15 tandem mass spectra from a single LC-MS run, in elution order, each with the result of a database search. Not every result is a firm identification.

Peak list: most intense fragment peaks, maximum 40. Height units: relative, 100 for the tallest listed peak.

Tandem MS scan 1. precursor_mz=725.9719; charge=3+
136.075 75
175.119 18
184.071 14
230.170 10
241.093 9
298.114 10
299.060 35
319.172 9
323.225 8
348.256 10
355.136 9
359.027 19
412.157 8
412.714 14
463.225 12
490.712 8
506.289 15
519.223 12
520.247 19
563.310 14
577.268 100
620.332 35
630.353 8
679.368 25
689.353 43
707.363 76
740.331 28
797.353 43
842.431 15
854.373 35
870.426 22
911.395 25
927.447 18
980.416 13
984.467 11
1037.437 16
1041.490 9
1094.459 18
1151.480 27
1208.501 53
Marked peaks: 175.12 = y1, 319.17 = y3, 463.23 = y5, 520.25 = y6, 577.27 = y7, 740.33 = y8, 797.35 = y9, 854.37 = y10, 911.40 = y11, 506.29 = b3, 563.31 = b4, 620.33 = b5, 707.36 = b6, 870.43 = b7, 927.45 = b8, 984.47 = b9, 1041.49 = b10, 980.42 = y12-H3PO4, 490.71 = y12-H3PO4(2+), 1037.44 = y13-H3PO4, 519.22 = y13-H3PO4(2+), 1094.46 = y14-H3PO4, 1151.48 = y15-H3PO4, 1208.50 = y16-H3PO4, 689.35 = b6-H2O, 679.37 = a6, 842.43 = a7, 136.08 = immonium Y
Leading candidate: (+304.21)-GGSGGSYGGGGS(+79.97)GGGYGGGSGSR
Match confidence: high, 99%
Theoretical neutral mass: 2174.8939 Da
Intensity explained: 84%
Stretches of unproven order: G1-S3, G11-S12, G19-S20, G21-S22

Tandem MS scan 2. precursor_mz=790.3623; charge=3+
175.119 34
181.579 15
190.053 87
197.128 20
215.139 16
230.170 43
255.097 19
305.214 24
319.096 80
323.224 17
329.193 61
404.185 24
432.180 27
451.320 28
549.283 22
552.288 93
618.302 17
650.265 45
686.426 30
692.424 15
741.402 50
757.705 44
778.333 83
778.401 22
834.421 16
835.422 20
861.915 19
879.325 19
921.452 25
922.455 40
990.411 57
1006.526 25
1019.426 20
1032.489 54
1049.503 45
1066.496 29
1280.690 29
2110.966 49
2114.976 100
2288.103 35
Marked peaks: 175.12 = y1, 618.30 = y5, 778.33 = y6, 990.41 = y8, 549.28 = b2, 861.92 = y13-H3PO4(2+), 757.71 = precursor-H3PO4(3+), 305.21 = cleaved tag
Leading candidate: (+304.21)-EDGSSK(+304.21)S(+79.97)PDC(+57.02)PVC(+57.02)SR
Match confidence: low, 60%
Runners-up: (+304.21)-EDGS(+79.97)SK(+304.21)SPDC(+57.02)PVC(+57.02)SR [very low, 20%]; (+304.21)-EDGSS(+79.97)K(+304.21)SPDC(+57.02)PVC(+57.02)SR [very low, 10%]

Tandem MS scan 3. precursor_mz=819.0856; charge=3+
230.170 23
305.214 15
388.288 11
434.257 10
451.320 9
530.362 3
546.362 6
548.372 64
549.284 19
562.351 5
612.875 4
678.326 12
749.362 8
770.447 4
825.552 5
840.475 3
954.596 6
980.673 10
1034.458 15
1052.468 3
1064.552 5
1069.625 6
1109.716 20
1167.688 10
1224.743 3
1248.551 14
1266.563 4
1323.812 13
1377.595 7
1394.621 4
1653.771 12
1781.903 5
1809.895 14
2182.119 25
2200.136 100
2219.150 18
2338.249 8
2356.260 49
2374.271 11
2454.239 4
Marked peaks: 451.32 = y1, 548.37 = y2, 980.67 = y3, 1109.72 = y4, 1224.74 = y5, 612.88 = y5(2+), 1323.81 = y6, 770.45 = y8(2+), 434.26 = b1, 549.28 = b2, 678.33 = b3, 749.36 = b4, 530.36 = y2-H2O, 546.36 = y4-H2O(2+), 840.48 = y10-H3PO4(2+), 1034.46 = b7-H3PO4, 1248.55 = b9-H3PO4, 1377.60 = b10-H3PO4, 1809.90 = b11-H3PO4, 562.35 = internal EK(+304.21), 305.21 = cleaved tag
Leading candidate: (+304.21)-EDEAS(+79.97)TDVDEK(+304.21)PK(+304.21)
Match confidence: fairly high, 95%
Theoretical neutral mass: 2454.2349 Da
Intensity explained: 46%
Stretches of unproven order: T6-D7

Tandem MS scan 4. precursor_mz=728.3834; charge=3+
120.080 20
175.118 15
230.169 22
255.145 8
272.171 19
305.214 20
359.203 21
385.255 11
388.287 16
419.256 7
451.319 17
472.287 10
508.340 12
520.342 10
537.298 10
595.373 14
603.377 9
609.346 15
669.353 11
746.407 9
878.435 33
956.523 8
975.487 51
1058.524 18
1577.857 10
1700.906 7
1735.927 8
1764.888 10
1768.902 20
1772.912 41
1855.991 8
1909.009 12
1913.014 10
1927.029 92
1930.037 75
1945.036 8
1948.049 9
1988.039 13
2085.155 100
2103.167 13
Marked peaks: 175.12 = y1, 272.17 = y2, 385.26 = y3, 1764.89 = y12, 419.26 = b1, 669.35 = b3, 255.15 = y2-NH3, 1700.91 = b10-H3PO4, 305.21 = cleaved tag
Leading candidate: (+304.21)-NSYATTENK(+304.21)T(+79.97)LPR
Match confidence: very low, 35%
Runners-up: (+304.21)-NSYAT(+79.97)TENK(+304.21)TLPR [very low, 30%]; (+304.21)-NSYATT(+79.97)ENK(+304.21)TLPR [very low, 20%]

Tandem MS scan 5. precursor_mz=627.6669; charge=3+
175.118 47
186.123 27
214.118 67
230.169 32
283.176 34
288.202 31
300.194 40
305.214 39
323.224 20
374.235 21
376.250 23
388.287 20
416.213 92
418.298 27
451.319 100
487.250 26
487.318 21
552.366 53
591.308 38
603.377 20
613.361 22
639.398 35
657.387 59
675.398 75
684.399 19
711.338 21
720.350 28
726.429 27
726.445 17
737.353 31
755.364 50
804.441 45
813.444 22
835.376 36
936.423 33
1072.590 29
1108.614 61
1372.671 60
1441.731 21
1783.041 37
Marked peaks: 451.32 = y1, 552.37 = y2, 639.40 = y3, 726.43 = y4, 1108.61 = y8, 487.32 = b2-H3PO4, 675.40 = b4-H3PO4, 755.36 = b4-H2O, 305.21 = cleaved tag
Leading candidate: (+304.21)-S(+79.97)ITSPPSTSSTK(+304.21)
Match confidence: low, 55%
Runners-up: (+304.21)-SITS(+79.97)PPSTSSTK(+304.21) [very low, 35%]; (+304.21)-SIT(+79.97)SPPSTSSTK(+304.21) [very low, 5%]

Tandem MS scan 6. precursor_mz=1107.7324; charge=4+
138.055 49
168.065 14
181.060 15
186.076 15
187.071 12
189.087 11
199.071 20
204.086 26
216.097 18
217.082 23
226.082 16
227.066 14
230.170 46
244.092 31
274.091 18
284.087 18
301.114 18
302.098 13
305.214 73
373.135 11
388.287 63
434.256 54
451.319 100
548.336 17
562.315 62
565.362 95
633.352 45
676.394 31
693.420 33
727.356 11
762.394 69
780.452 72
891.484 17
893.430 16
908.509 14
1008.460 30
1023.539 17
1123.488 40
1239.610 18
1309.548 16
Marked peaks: 451.32 = y1, 565.36 = y2, 693.42 = y3, 780.45 = y4, 908.51 = y5, 1023.54 = y6, 1239.61 = y8, 434.26 = b1, 562.32 = b2, 633.35 = b3, 762.39 = b4, 893.43 = b5, 1008.46 = b6, 1123.49 = b7, 1309.55 = b9, 548.34 = y2-NH3, 676.39 = y3-NH3, 891.48 = y5-NH3, 187.07 = internal DA, 189.09 = internal SE-CO, 199.07 = internal SE-H2O, 216.10 = internal QS, 217.08 = internal SE, 226.08 = internal NE-H2O, 244.09 = internal NE, 301.11 = internal ADN, 302.10 = internal DDA, 373.14 = internal NEE, 305.21 = cleaved tag
Leading candidate: (+304.21)-EQAEMDDADNS(+79.97)EK(+304.21)S(+79.97)VNEENGEVSEDQSQNK(+304.21)
Match confidence: fairly high, 90%
Theoretical neutral mass: 4426.9091 Da
Intensity explained: 77%
Stretches of unproven order: A8-D9, N10-V22, S23-E24

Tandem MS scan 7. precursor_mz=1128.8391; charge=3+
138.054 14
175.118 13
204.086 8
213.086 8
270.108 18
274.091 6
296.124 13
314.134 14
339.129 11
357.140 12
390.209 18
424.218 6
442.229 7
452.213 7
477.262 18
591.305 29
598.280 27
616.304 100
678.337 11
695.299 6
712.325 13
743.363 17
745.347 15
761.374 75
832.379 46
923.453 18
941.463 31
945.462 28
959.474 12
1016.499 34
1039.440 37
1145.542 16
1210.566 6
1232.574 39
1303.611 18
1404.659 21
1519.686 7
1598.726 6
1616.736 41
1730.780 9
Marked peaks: 175.12 = y1, 390.21 = y3, 616.30 = y5, 745.35 = y6, 832.38 = y7, 945.46 = y8, 1016.50 = y9, 1145.54 = y10, 1232.57 = y11, 1303.61 = y12, 1404.66 = y13, 1519.69 = y14, 1616.74 = y15, 1730.78 = y16, 477.26 = b2, 591.31 = b4, 678.34 = b5, 1598.73 = y15-H2O, 761.37 = b6-H3PO4, 959.47 = b8-H3PO4, 1039.44 = b8-H2O, 213.09 = internal PD, 270.11 = internal PGD, 296.12 = internal PDT-H2O, 314.13 = internal PDT, 357.14 = internal PGDS, 598.28 = internal PGDSLQ
Leading candidate: (+304.21)-GDGGST(+79.97)PTPGDSLQNPDTASEALSEPESQR
Match confidence: fairly high, 95%
Theoretical neutral mass: 3383.4963 Da
Intensity explained: 82%
Stretches of unproven order: G1-D2, T6-Q14, P26-E27, S28-Q29

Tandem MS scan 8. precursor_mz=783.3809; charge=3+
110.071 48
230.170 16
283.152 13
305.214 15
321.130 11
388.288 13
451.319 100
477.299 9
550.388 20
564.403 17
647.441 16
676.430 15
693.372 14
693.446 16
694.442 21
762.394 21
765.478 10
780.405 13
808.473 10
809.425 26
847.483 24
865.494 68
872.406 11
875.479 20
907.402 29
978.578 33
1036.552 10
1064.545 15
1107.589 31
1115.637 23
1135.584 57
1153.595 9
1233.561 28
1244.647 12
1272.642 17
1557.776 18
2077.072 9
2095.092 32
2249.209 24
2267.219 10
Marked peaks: 451.32 = y1, 550.39 = y2, 694.44 = y4, 765.48 = y5, 477.30 = b2, 693.37 = b4, 780.41 = b5, 676.43 = y4-H2O, 1557.78 = y12-H3PO4, 762.39 = b5-H2O, 875.48 = b6-H2O, 305.21 = cleaved tag
Leading candidate: (+304.21)-TASESIS(+79.97)NLS(+79.97)EAGSVK(+304.21)
Match confidence: medium, 80%

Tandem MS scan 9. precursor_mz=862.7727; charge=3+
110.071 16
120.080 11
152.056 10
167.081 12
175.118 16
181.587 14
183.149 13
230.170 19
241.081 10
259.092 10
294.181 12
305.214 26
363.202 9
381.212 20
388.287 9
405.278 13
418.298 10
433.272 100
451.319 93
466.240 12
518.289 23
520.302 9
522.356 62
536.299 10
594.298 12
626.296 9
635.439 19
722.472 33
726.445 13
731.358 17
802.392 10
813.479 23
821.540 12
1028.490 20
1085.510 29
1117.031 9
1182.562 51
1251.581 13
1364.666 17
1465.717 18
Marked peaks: 175.12 = y1, 466.24 = y4, 594.30 = y5, 731.36 = y6, 802.39 = y7, 1028.49 = y9, 1085.51 = y10, 1182.56 = y11, 433.27 = b1, 726.45 = b4, 813.48 = b5, 1251.58 = y12-H3PO4, 626.30 = y12-H3PO4(2+), 1364.67 = y13-H3PO4, 1465.72 = y14-H3PO4, 405.28 = a1, 294.18 = internal PPV, 381.21 = internal PPVS, 110.07 = immonium H, 120.08 = immonium F, 305.21 = cleaved tag
Leading candidate: (+304.21)-QPPVSPLTLS(+79.97)PGPEAHQGFSR
Match confidence: high, 99%
Theoretical neutral mass: 2585.2964 Da
Intensity explained: 54%
Stretches of unproven order: P2-V4, P6-S10, P13-E14, G18-S20

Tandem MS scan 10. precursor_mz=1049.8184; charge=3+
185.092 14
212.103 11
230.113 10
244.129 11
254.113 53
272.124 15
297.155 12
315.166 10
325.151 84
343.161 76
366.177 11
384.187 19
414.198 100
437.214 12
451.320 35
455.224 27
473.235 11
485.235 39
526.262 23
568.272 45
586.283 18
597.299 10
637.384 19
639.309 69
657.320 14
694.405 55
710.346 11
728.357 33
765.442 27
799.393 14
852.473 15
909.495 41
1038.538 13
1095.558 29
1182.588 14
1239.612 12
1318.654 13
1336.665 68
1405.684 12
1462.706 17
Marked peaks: 451.32 = y1, 637.38 = y3, 694.41 = y4, 765.44 = y5, 852.47 = y6, 909.50 = y7, 1038.54 = y8, 1095.56 = y9, 1182.59 = y10, 1239.61 = y11, 1336.67 = y12, 185.09 = b2, 272.12 = b3, 343.16 = b4, 414.20 = b5, 485.24 = b6, 586.28 = b7, 657.32 = b8, 728.36 = b9, 799.39 = b10, 1318.65 = y12-H2O, 1405.68 = y13-H3PO4, 1462.71 = y14-H3PO4, 254.11 = b3-H2O, 325.15 = b4-H2O, 568.27 = b7-H2O, 639.31 = b8-H2O, 710.35 = b9-H2O, 244.13 = a3, 315.17 = a4, 212.10 = internal ASA-H2O, 230.11 = internal ASA
Leading candidate: (+42.01)-AASAAATAAASAATAASAASGS(+79.97)PGSGEGSAGGEK(+304.21)
Match confidence: medium, 65%
Runners-up: (+42.01)-AASAAATAAAS(+79.97)AATAASAASGSPGSGEGSAGGEK(+304.21) [very low, 15%]; (+42.01)-AASAAATAAASAAT(+79.97)AASAASGSPGSGEGSAGGEK(+304.21) [very low, 5%]; (+42.01)-AASAAATAAASAATAAS(+79.97)AASGSPGSGEGSAGGEK(+304.21) [very low, 5%]

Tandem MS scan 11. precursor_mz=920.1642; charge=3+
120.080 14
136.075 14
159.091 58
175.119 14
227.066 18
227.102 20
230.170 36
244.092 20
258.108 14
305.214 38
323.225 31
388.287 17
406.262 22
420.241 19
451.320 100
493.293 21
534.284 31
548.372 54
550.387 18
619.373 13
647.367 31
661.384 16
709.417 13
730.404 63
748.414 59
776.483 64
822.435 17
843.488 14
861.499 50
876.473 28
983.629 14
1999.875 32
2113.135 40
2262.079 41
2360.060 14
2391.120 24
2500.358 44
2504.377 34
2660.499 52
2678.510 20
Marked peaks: 451.32 = y1, 548.37 = y2, 406.26 = b1, 493.29 = b2, 661.38 = b4, 876.47 = b7, 983.63 = y6-H3PO4, 2113.14 = b19-H3PO4, 159.09 = immonium W, 305.21 = cleaved tag
Leading candidate: (+304.21)-TSPAGGTWSSVVSGVPRLS(+79.97)PK(+304.21)
Match confidence: fairly high, 90%
Theoretical neutral mass: 2757.4712 Da
Intensity explained: 31%
Stretches of unproven order: P3-A4, G5-T7, W8-S19

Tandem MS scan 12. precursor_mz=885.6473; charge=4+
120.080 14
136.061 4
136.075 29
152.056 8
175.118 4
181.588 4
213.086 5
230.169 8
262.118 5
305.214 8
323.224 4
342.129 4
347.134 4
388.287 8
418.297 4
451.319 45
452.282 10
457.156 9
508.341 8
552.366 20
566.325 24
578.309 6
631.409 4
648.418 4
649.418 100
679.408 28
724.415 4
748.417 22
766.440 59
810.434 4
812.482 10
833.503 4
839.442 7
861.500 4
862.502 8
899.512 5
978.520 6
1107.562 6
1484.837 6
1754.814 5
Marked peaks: 451.32 = y1, 552.37 = y2, 649.42 = y3, 812.48 = y4, 899.51 = y5, 452.28 = b1, 566.33 = b2, 679.41 = b3, 766.44 = b4, 978.52 = b6, 1107.56 = b7, 631.41 = y3-H2O, 213.09 = internal PD, 262.12 = internal FN, 342.13 = internal PDE, 457.16 = internal PDED, 120.08 = immonium F, 136.08 = immonium Y, 305.21 = cleaved tag
Leading candidate: (+304.21)-FNISPDEDS(+79.97)SSYSSNSDFNYSYPTK(+304.21)
Match confidence: very low, 15%
Runners-up: (+304.21)-FNISPDEDSSS(+79.97)YSSNSDFNYSYPTK(+304.21) [very low, 15%]; (+304.21)-FNISPDEDSSSYSSNS(+79.97)DFNYSYPTK(+304.21) [very low, 15%]; (+304.21)-FNISPDEDSS(+79.97)SYSSNSDFNYSYPTK(+304.21) [very low, 10%]

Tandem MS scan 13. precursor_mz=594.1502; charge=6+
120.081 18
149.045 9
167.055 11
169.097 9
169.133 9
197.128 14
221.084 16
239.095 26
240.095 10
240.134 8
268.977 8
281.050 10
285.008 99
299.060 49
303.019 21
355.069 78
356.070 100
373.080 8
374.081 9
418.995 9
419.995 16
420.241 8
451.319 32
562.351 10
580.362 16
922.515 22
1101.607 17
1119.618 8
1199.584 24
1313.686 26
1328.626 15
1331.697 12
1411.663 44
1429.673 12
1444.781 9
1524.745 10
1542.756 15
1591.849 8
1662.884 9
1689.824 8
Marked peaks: 451.32 = y1, 580.36 = y2, 922.52 = y6, 1199.58 = b8, 1328.63 = b9, 1429.67 = b10, 1542.76 = b11, 1689.82 = b12, 562.35 = y2-H2O, 1101.61 = b8-H3PO4, 1331.70 = b10-H3PO4, 1411.66 = b10-H2O, 1444.78 = b11-H3PO4, 1524.75 = b11-H2O, 1591.85 = b12-H3PO4, 1662.88 = b13-H3PO4, 240.13 = internal PAA, 120.08 = immonium F
Leading candidate: (+304.21)-RRGSGS(+79.97)VDETLFALPAASEPVIPSSAEK(+304.21)
Match confidence: medium, 80%
Runners-up: (+304.21)-RRGS(+79.97)GSVDETLFALPAASEPVIPSSAEK(+304.21) [very low, 5%]

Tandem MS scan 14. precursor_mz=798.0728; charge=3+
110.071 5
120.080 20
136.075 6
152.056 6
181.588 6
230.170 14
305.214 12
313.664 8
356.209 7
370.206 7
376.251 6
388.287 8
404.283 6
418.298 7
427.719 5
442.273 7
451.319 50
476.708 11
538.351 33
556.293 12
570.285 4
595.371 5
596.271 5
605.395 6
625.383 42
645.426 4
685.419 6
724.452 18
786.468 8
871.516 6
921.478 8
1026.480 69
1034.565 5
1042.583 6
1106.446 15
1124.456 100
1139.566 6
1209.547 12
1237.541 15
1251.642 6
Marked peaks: 451.32 = y1, 538.35 = y2, 625.38 = y3, 724.45 = y4, 871.52 = y5, 1042.58 = y7, 442.27 = b1, 476.71 = b5(2+), 1124.46 = b7, 1237.54 = b8, 313.66 = b3-H3PO4(2+), 370.21 = b4-H3PO4(2+), 427.72 = b5-H3PO4(2+), 1026.48 = b7-H3PO4, 1106.45 = b7-H2O, 1139.57 = b8-H3PO4, 570.29 = b8-H3PO4(2+), 1209.55 = a8, 110.07 = immonium H, 120.08 = immonium F, 305.21 = cleaved tag
Leading candidate: (+304.21)-HDS(+79.97)LDGDILGNFVSSK(+304.21)
Match confidence: high, 99%
Theoretical neutral mass: 2391.1969 Da
Intensity explained: 77%
Stretches of unproven order: D2-D5, G6-D7, G10-N11

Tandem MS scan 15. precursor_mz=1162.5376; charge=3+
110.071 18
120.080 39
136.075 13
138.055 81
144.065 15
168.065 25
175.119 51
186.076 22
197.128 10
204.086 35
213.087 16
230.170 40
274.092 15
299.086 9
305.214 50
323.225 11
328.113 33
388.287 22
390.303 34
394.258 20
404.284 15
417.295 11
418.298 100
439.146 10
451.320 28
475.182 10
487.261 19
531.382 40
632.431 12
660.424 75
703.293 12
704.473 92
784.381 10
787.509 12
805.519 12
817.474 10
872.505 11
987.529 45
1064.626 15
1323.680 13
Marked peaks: 175.12 = y1, 704.47 = y3, 418.30 = b1, 531.38 = b2, 660.42 = b3, 872.51 = b5, 987.53 = b6, 787.51 = y4-H3PO4, 394.26 = y4-H3PO4(2+), 1323.68 = y8-H3PO4, 784.38 = y10-H3PO4(2+), 390.30 = a1, 632.43 = a3, 213.09 = internal PD, 328.11 = internal PDD, 475.18 = internal PDDF, 703.29 = internal PDDFLD, 120.08 = immonium F, 136.08 = immonium Y, 305.21 = cleaved tag
Leading candidate: (+304.21)-IIEPDDFLDDLDDEDYEEDT(+79.97)PK(+304.21)R
Match confidence: fairly high, 90%
Theoretical neutral mass: 3484.5944 Da
Intensity explained: 62%
Stretches of unproven order: P4-D5, F7-T20, P21-K22

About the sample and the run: organism=Mus musculus. The sample: material: chondrocytes; extract: phosphopeptide enriched (Fe-NTA); fraction: 11. Peptides were generated by digestion with trypsin. Acquired on Orbitrap Fusion Lumos.